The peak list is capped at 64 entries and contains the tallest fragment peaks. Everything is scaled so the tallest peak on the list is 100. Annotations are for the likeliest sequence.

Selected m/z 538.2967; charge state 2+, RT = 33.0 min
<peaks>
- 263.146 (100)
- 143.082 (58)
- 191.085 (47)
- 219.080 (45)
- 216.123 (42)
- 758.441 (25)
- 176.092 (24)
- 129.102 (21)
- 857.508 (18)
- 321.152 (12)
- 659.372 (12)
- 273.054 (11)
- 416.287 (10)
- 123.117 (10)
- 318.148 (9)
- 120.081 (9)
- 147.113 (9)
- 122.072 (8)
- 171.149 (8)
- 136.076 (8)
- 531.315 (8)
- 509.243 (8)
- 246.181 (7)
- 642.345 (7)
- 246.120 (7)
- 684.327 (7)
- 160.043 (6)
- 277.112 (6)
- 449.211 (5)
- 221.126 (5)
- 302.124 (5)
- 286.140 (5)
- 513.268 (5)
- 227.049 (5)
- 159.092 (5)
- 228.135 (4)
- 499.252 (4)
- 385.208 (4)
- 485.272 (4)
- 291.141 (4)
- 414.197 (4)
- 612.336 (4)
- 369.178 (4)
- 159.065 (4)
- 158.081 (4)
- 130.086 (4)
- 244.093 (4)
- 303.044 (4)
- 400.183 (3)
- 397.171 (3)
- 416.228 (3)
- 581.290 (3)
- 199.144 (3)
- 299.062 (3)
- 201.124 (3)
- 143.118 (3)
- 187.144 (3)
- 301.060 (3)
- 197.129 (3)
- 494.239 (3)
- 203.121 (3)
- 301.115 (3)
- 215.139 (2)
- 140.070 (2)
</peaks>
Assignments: 147.11 y_1 +K; 246.18 y_2 +V; 416.29 y_4 +GI; 531.32 y_5 +D; 659.37 y_6 +Q; 758.44 y_7 +V; 857.51 y_8 +V; 219.08 b_2 +SM; 318.15 b_3 +V; 129.10 y_1-18; 130.09 y_1-17; 642.35 y_6-17; 191.09 a_2; 286.14 internal DGI; 301.12 internal QDG; 385.21 internal DGIV; 400.18 internal VQDG; 414.20 internal QDGI
Proposed sequence: SMVVQDGIVK (confidence 0.99)
Modified residues: none; Chemical formula: C46H82N12O15S; Theoretical neutral mass: 1074.5743 Da; Error: +4.2 ppm; Intensity explained: 36%; Cleavages seen: 7 of 9; Protein match: Peroxiredoxin-5, mitochondrial (PRDX5, P30044); Organism: Homo sapiens; Precursor neutral mass: 1074.579 Da

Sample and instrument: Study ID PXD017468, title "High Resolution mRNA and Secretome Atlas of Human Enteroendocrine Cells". The origin of the sample is Homo sapiens. Sample details: material: organoid conditioned medium; treatment: forskolin; dose: 10 µM; time: 24 h secretion after 5 days differentiation; extract: 10 kDa filtrate, endogenous peptides. Proteolysis was carried out with trypsin. Instrument: Q Exactive HF (fragmentation by HCD).